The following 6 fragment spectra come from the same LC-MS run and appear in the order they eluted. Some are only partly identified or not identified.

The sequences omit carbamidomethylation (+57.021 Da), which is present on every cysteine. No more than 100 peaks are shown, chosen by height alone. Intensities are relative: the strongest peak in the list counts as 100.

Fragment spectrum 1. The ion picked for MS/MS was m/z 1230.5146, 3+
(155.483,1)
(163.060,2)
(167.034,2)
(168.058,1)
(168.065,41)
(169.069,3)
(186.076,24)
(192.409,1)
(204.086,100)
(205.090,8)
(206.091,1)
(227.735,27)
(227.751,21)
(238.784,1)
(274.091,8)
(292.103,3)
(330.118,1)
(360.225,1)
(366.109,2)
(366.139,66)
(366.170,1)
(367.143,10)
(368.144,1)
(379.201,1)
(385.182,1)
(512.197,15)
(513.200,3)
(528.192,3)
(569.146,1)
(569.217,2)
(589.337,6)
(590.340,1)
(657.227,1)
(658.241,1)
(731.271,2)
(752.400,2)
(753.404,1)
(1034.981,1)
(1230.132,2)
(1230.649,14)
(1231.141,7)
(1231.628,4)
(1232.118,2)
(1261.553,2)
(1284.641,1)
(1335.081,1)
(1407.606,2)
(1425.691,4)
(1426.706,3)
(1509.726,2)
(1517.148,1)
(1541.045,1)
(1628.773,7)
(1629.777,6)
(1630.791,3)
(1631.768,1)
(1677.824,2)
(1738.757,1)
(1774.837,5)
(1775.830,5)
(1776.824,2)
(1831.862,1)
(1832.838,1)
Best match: unidentified

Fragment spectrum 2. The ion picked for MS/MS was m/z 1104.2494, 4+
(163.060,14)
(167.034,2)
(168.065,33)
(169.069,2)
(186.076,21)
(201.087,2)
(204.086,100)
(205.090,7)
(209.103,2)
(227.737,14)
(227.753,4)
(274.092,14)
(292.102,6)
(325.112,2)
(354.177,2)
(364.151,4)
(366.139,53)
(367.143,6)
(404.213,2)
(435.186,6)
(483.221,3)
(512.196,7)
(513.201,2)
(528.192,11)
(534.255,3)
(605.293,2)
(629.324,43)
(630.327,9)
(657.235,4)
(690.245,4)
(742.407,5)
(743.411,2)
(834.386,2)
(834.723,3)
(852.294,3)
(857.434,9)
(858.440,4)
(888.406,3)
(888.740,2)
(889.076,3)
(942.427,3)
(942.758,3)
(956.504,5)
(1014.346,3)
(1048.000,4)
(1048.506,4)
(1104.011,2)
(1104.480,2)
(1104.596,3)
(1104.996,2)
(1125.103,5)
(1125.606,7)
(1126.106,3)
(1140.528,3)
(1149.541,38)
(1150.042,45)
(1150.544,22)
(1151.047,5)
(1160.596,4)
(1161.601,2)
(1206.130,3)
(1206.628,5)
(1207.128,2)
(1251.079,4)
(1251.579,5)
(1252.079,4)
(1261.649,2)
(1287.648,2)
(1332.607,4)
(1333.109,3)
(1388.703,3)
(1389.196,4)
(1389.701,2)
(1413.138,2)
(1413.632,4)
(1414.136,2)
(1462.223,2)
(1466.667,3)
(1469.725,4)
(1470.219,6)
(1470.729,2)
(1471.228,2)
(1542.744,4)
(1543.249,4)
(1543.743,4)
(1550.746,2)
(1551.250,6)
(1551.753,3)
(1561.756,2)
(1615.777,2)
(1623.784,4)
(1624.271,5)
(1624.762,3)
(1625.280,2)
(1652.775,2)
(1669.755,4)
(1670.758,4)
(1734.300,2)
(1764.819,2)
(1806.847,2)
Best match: unknown

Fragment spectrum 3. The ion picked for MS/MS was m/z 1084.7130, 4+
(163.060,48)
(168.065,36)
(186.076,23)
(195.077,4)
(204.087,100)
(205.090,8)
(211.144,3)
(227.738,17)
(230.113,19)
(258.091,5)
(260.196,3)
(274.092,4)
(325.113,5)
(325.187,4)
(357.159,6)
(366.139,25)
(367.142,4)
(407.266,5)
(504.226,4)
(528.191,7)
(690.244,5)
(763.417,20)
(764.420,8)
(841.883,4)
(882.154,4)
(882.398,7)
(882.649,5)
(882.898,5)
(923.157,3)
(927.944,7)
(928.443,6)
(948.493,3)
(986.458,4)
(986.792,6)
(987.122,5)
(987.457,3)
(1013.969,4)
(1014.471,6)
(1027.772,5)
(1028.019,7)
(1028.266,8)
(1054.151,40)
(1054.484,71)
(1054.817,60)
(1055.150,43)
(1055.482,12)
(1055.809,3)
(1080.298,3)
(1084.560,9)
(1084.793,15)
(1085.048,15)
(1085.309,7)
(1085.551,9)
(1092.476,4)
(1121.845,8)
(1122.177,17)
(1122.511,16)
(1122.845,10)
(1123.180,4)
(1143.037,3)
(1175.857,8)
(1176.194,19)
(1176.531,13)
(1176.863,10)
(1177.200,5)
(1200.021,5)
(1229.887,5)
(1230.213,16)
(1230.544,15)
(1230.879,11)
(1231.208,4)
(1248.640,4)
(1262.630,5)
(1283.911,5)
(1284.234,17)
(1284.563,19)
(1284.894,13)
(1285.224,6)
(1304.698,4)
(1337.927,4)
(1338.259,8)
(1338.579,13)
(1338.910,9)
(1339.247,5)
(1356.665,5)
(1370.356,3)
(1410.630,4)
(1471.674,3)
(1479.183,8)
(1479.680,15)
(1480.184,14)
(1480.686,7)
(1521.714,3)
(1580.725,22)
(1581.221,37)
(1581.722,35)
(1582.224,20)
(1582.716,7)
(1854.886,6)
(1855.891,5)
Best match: TQLGN(HexNAc2Hex6)CSGIGDPTHYGYSTGQPCVFIK
Match probability: 90%
Modified residues: an N-glycan of composition HexNAc2Hex6 on N5
Calculated monoisotopic mass: 4334.8241 Da
Explained intensity: 72%
Fragment matches: 168.07 [HexNAc-2H2O]; 186.08 [HexNAc-H2O]; 204.09 [HexNAc]; 205.09 [HexNAc isotope]; 230.11 [b2]; 258.09 [PC internal]; 260.20 [y2]; 325.19 [b3-18]; 357.16 [PCV internal]; 366.14 [HexHexNAc]; 367.14 [HexHexNAc isotope]; 407.27 [y3]; 504.23 [PCVF internal]; 528.19 [Hex2HexNAc]; 763.42 [y6]; 764.42 [y6 isotope]; 882.15 [Y3(4+)]; 882.40 [Y3(4+) isotope]; 882.65 [Y3(4+) 2nd isotope]; 882.90 [Y3(4+) 3rd isotope]; 927.94 [y16(2+)]; 928.44 [y16(2+) isotope]; 948.49 [y8]; 986.46 [Y0(3+)]; 986.79 [Y0(3+) isotope]; 987.12 [Y0(3+) 2nd isotope]; 987.46 [Y0(3+) 3rd isotope]; 1013.97 [y18(2+)]; 1014.47 [y18(2+) isotope]; 1054.15 [Y1(3+)]; 1054.48 [Y1(3+) isotope]; 1054.82 [Y1(3+) 2nd isotope]; 1055.15 [Y1(3+) 3rd isotope]; 1121.85 [Y2(3+)]; 1122.18 [Y2(3+) isotope]; 1122.51 [Y2(3+) 2nd isotope]; 1122.85 [Y2(3+) 3rd isotope]; 1175.86 [Y3(3+)]; 1176.19 [Y3(3+) isotope]; 1176.53 [Y3(3+) 2nd isotope]; 1176.86 [Y3(3+) 3rd isotope]; 1229.89 [Y4(3+)]; 1230.21 [Y4(3+) isotope]; 1230.54 [Y4(3+) 2nd isotope]; 1230.88 [Y4(3+) 3rd isotope]; 1356.67 [y12]; 1479.18 [Y0(2+)]; 1479.68 [Y0(2+) isotope]; 1480.18 [Y0(2+) 2nd isotope]; 1480.69 [Y0(2+) 3rd isotope]; 1580.73 [Y1(2+)]; 1581.22 [Y1(2+) isotope]; 1581.72 [Y1(2+) 2nd isotope]; 1582.22 [Y1(2+) 3rd isotope]; 1854.89 [y16]; 1855.89 [y16 isotope]

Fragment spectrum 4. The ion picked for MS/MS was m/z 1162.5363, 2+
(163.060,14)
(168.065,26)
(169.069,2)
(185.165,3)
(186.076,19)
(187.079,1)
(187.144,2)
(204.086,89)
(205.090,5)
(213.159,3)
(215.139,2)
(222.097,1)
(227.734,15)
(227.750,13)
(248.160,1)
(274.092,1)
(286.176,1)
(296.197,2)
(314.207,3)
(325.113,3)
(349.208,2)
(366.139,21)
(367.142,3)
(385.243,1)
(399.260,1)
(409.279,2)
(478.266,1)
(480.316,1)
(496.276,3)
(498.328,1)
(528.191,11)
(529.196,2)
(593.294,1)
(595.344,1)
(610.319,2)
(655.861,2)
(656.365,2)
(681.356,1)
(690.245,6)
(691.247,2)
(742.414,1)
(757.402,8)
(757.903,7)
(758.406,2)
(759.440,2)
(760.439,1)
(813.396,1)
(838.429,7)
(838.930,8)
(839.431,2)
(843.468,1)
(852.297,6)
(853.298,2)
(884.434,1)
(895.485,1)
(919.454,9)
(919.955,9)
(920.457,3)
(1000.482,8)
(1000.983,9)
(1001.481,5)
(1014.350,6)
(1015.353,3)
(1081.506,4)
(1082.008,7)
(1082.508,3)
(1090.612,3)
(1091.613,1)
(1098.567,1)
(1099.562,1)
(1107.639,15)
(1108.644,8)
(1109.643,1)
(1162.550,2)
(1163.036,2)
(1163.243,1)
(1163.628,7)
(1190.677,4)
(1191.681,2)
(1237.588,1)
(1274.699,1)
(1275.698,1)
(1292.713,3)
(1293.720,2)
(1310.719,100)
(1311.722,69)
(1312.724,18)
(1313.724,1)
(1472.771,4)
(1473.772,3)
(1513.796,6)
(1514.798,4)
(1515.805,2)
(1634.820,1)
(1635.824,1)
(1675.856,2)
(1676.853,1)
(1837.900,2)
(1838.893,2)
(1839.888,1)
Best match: VLTLAN(HexNAc2Hex5)FTTK
Match probability: 90%
Modified residues: an N-glycan of composition HexNAc2Hex5 on N6
Calculated monoisotopic mass: 2323.0564 Da
Explained intensity: 80%
Fragment matches: 168.07 [HexNAc-2H2O]; 169.07 [HexNAc-2H2O isotope]; 185.17 [a2]; 186.08 [HexNAc-H2O]; 187.08 [HexNAc-H2O isotope]; 187.14 [LT-28 internal]; 204.09 [HexNAc]; 205.09 [HexNAc isotope]; 213.16 [b2]; 215.14 [LT internal]; 248.16 [y2]; 286.18 [TLA internal]; 296.20 [b3-18]; 314.21 [b3]; 349.21 [y3]; 366.14 [HexHexNAc]; 367.14 [HexHexNAc isotope]; 399.26 [LTLA internal]; 409.28 [b4-18]; 478.27 [y4-18]; 480.32 [b5-18]; 496.28 [y4]; 498.33 [b5]; 528.19 [Hex2HexNAc]; 529.20 [Hex2HexNAc isotope]; 595.34 [b6-17]; 610.32 [y5]; 655.86 [Y1(2+)]; 656.37 [Y1(2+) isotope]; 681.36 [y6]; 757.40 [Y2(2+)]; 757.90 [Y2(2+) isotope]; 758.41 [Y2(2+) 2nd isotope]; 759.44 [b7]; 760.44 [b7 isotope]; 838.43 [Y3(2+)]; 838.93 [Y3(2+) isotope]; 839.43 [Y3(2+) 2nd isotope]; 895.49 [y8]; 919.45 [Y4(2+)]; 919.96 [Y4(2+) isotope]; 920.46 [Y4(2+) 2nd isotope]; 1000.48 [Y5(2+)]; 1000.98 [Y5(2+) isotope]; 1001.48 [Y5(2+) 2nd isotope]; 1107.64 [Y0]; 1108.64 [Y0 isotope]; 1109.64 [Y0 2nd isotope]; 1310.72 [Y1]; 1311.72 [Y1 isotope]; 1312.72 [Y1 2nd isotope]; 1313.72 [Y1 3rd isotope]; 1513.80 [Y2]; 1514.80 [Y2 isotope]; 1515.81 [Y2 2nd isotope]; 1675.86 [Y3]; 1676.85 [Y3 isotope]; 1837.90 [Y4]; 1838.89 [Y4 isotope]; 1839.89 [Y4 2nd isotope]

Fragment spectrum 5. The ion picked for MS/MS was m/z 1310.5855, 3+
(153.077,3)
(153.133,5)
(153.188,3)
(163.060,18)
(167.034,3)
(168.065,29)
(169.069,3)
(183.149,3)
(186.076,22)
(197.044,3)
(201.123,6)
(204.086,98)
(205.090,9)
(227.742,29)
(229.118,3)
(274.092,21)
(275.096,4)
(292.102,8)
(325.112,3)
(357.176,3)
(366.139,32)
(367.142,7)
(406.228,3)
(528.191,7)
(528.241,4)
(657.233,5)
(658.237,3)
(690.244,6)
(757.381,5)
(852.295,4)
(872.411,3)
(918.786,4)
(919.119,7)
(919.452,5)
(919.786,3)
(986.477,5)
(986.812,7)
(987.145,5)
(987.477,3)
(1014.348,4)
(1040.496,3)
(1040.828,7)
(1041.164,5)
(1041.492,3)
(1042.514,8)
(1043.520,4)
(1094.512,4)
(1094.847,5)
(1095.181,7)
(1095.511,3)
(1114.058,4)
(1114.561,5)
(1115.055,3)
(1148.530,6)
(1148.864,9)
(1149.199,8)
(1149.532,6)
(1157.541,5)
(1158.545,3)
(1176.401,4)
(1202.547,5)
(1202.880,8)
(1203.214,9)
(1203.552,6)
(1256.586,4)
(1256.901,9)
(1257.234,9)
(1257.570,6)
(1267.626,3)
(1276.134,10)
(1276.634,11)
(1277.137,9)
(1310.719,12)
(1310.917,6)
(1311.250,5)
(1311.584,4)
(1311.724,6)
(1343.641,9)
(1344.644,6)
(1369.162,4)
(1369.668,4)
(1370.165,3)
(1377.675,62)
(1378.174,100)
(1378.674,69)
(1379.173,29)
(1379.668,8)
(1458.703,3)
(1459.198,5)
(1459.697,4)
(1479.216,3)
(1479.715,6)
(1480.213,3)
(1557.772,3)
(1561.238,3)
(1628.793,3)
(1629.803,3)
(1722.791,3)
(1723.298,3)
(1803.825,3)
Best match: DLQGNPIANATISVDGIDHDVTSAK, glycosylated (about 1378 Da of glycan, composition uncertain)
Match probability: 90%
Fragment matches: 168.07 [HexNAc-2H2O]; 169.07 [HexNAc-2H2O isotope]; 186.08 [HexNAc-H2O]; 201.12 [a2]; 204.09 [HexNAc]; 205.09 [HexNAc isotope]; 229.12 [b2]; 357.18 [b3]; 366.14 [HexHexNAc]; 367.14 [HexHexNAc isotope]; 406.23 [y4]; 528.19 [Hex2HexNAc]; 528.24 [b5]; 757.38 [y7]; 872.41 [y8]; 918.79 [Y1(3+)]; 919.12 [Y1(3+) isotope]; 919.45 [Y1(3+) 2nd isotope]; 919.79 [Y1(3+) 3rd isotope]; 986.48 [Y2(3+)]; 986.81 [Y2(3+) isotope]; 987.15 [Y2(3+) 2nd isotope]; 987.48 [Y2(3+) 3rd isotope]; 1040.50 [Y3(3+)]; 1040.83 [Y3(3+) isotope]; 1041.16 [Y3(3+) 2nd isotope]; 1041.49 [Y3(3+) 3rd isotope]; 1042.51 [y10]; 1043.52 [y10 isotope]; 1094.51 [Y4(3+)]; 1094.85 [Y4(3+) isotope]; 1095.18 [Y4(3+) 2nd isotope]; 1095.51 [Y4(3+) 3rd isotope]; 1148.53 [Y5(3+)]; 1148.86 [Y5(3+) isotope]; 1149.20 [Y5(3+) 2nd isotope]; 1149.53 [Y5(3+) 3rd isotope]; 1157.54 [y11]; 1158.55 [y11 isotope]; 1276.13 [Y0(2+)]; 1276.63 [Y0(2+) isotope]; 1277.14 [Y0(2+) 2nd isotope]; 1343.64 [y13]; 1344.64 [y13 isotope]; 1479.22 [Y2(2+)]; 1479.72 [Y2(2+) isotope]; 1480.21 [Y2(2+) 2nd isotope]; 1557.77 [y15]

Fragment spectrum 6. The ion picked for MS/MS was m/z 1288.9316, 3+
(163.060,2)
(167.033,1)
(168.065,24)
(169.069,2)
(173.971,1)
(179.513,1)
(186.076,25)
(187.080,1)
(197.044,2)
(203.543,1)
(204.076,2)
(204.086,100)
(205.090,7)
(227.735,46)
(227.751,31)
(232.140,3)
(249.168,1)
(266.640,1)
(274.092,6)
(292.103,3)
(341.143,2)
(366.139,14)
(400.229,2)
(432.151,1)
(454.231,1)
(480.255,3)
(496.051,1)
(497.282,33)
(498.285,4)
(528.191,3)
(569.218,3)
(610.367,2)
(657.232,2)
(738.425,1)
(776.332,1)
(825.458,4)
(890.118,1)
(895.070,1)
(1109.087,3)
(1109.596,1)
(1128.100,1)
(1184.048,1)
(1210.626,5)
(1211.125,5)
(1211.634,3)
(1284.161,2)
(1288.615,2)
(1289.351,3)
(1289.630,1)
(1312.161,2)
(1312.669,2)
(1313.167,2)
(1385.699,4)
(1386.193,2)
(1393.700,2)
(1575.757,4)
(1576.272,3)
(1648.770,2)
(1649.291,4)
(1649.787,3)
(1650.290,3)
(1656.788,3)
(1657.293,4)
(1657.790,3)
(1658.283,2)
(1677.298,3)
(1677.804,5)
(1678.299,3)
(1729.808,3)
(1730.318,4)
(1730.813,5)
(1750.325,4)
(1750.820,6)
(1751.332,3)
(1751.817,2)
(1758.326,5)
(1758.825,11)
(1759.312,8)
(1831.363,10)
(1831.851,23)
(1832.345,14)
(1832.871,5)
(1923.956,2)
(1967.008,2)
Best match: IGPGEPLELLCNVSGALPPAGR with an N-glycan of about 1648 Da, composition not settled
Match probability: 90%
Fragment matches: 168.07 [HexNAc-2H2O]; 169.07 [HexNAc-2H2O isotope]; 186.08 [HexNAc-H2O]; 187.08 [HexNAc-H2O isotope]; 204.09 [HexNAc]; 205.09 [HexNAc isotope]; 232.14 [y2]; 341.14 [GPGE internal]; 366.14 [HexHexNAc]; 400.23 [y4]; 454.23 [b5]; 480.26 [y5-17]; 497.28 [y5]; 498.29 [y5 isotope]; 528.19 [Hex2HexNAc]; 610.37 [y6]; 738.43 [y8]; 825.46 [y9]; 1109.09 [Y0(2+)]; 1109.60 [Y0(2+) isotope]; 1210.63 [Y1(2+)]; 1211.13 [Y1(2+) isotope]; 1211.63 [Y1(2+) 2nd isotope]; 1312.16 [Y2(2+)]; 1312.67 [Y2(2+) isotope]; 1313.17 [Y2(2+) 2nd isotope]

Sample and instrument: enzyme=trypsin. The fragments were produced by HCD.